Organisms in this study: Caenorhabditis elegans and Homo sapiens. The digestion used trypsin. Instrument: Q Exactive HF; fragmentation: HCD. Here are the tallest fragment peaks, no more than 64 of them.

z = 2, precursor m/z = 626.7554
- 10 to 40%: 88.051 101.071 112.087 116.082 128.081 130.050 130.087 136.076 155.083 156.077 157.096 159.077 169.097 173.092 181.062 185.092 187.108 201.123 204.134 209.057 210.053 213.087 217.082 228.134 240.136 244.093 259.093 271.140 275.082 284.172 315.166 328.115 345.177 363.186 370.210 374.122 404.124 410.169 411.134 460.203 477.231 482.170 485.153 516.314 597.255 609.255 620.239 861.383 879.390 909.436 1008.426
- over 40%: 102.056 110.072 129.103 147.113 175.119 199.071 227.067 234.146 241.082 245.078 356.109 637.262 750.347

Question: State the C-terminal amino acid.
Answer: Residue: lysine (K).

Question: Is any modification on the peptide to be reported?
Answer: Yes. Modification list: carbamidomethylation on C6.

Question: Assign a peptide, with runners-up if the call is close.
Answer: EDEELC(cam)NESK
Confidence in the match: high, 99%

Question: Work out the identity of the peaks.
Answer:
mz,ion
102.056,a1+
129.103,y1-H2O+
130.087,y1-NH3+
147.113,y1+
217.082,a2+
227.067,b2-H2O+
234.146,y2+
241.082,internal-EE-H2O
244.093,internal-NE
245.078,b2+
259.093,internal-EE
275.082,internal-C(cam)N
345.177,y3-H2O+
356.109,b3-H2O+
363.186,y3+
374.122,b3+
404.124,internal-C(cam)NE
460.203,y4-NH3+
477.231,y4+
485.153,b4-H2O+
620.239,y5-NH3+
637.262,y5+
750.347,y6+
861.383,y7-H2O+
879.390,y7+
1008.426,y8+